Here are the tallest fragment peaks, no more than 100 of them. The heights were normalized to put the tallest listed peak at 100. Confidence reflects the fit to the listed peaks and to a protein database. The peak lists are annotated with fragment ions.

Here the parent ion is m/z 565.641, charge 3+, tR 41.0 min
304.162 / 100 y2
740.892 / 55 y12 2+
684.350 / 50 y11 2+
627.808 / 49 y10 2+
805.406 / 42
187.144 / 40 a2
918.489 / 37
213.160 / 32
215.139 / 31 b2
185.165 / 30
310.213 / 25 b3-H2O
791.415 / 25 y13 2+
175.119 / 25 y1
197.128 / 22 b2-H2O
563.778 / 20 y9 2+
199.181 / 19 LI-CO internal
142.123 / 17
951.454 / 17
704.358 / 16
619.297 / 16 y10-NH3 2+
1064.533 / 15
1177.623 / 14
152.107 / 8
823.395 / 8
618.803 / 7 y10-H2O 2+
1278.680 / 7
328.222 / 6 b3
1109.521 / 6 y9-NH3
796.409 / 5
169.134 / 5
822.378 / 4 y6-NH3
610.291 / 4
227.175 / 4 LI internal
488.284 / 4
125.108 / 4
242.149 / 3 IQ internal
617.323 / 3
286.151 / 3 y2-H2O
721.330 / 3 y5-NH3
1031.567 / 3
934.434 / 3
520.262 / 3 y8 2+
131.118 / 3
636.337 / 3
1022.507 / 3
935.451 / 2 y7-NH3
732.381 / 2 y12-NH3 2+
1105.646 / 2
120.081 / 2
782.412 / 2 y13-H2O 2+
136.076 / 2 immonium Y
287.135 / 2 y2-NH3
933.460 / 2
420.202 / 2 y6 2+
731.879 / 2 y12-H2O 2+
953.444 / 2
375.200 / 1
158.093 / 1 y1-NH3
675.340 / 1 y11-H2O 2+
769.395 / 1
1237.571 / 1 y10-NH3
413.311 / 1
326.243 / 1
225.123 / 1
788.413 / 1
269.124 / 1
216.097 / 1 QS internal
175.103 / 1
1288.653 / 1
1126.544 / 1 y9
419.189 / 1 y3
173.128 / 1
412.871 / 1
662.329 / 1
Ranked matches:
  LTLIQSSLTYRDER 99%
Monoisotopic mass: 1693.8999 Da | Matched intensity: 64% | Bond coverage: 10 of 13 | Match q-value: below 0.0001 | Stretches of unproven order: S7-L8, T9-R11
Another precursor seems to contribute: VLITSELAER, 2+, precursor 565.82. Ions: b2 213.16, b3 326.24, y3 375.20, y4 488.28, y5 617.32, y6 704.36, y7 805.41, y8 918.49, y9 1031.57

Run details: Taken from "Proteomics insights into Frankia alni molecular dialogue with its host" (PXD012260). The sample under study is from Frankia alni ACN14a. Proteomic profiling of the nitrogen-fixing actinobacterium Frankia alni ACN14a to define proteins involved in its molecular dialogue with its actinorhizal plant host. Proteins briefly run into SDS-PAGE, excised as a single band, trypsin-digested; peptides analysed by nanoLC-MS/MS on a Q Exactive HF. The sample: strain: ACN14a. enzyme=trypsin.